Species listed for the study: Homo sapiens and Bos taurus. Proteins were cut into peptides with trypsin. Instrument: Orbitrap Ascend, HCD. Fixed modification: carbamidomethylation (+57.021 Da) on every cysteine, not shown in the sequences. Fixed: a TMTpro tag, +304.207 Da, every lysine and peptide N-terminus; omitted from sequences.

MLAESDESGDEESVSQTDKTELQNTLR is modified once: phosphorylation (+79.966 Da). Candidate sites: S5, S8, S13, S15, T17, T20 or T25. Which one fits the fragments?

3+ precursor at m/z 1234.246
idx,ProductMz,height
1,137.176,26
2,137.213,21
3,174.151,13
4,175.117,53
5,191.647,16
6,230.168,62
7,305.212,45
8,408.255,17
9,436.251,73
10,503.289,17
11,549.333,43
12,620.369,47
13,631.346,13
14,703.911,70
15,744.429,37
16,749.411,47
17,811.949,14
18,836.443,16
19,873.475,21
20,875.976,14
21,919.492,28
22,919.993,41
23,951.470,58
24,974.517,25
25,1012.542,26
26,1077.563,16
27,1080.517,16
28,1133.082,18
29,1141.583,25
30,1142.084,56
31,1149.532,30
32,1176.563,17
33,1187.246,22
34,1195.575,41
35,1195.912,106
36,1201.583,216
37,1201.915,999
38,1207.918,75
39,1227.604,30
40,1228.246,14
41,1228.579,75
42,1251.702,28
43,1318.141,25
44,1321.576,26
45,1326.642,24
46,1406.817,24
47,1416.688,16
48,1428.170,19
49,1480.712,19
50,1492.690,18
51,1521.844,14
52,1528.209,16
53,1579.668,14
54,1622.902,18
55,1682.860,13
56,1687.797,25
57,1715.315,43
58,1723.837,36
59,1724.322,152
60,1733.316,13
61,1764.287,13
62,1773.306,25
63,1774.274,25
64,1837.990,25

b5 at 836.443, b6 at 951.470 and b7 at 1080.517 will fit S8 but will not fit S5. S8, not S13, is consistent with y15^2 at 1012.542, y17^2 at 1141.583 and y19^2 at 1227.604. Localization to S8 is in line with y13^2 at 919.492, y15^2 at 1012.542 and y19^2 at 1227.604; localization to S15 is not. The modification is placed on S8, which gives MLAESDES(+79.97)GDEESVSQTDKTELQNTLR.

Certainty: very high, 99%
Matched peaks:
* 175.117 = y1
* 305.212 = tag ion
* 408.255 = a1
* 436.251 = b1
* 503.289 = y4
* 549.333 = b2
* 620.369 = b3
* 631.346 = y5
* 703.911 = y9^2
* 744.429 = y6
* 749.411 = b4
* 811.949 = y11^2
* 836.443 = b5
* 873.475 = y7
* 875.976 = y12^2
* 919.492 = y13^2
* 919.993 = y13^2 isotope
* 951.470 = b6
* 974.517 = y8
* 1012.542 = y15^2
* 1080.517 = b7
* 1141.583 = y17^2
* 1142.084 = y17^2 isotope
* 1149.532 = b8-H3PO4
* 1201.583 = p-H3PO4^3
* 1227.604 = y19^2
* 1228.246 = p-H2O^3
* 1321.576 = b10-H3PO4
* 1326.642 = y21-H3PO4^2
* 1406.817 = y9
* 1521.844 = y10
* 1579.668 = b12-H3PO4
* 1622.902 = y11
* 1837.990 = y13